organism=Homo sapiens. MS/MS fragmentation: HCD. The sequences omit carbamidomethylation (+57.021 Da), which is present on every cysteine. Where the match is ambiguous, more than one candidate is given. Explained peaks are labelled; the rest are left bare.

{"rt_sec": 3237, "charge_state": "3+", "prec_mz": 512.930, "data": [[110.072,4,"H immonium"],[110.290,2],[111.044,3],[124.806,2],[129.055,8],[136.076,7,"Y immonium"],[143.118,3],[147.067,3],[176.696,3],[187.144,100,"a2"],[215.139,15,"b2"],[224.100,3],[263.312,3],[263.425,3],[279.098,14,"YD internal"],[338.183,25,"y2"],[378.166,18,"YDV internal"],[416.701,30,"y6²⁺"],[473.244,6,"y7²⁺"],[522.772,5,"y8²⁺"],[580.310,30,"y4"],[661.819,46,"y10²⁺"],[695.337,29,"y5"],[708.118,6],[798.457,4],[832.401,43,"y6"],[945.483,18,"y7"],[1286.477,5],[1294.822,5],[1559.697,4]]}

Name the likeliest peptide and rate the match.
TLYDVLHDIEYR (confidence 99%)

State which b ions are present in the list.
b2.

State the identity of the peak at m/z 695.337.
The identity of the m/z 695.337 peak is y5: the last 5 residues (DIEYR), charge 1+.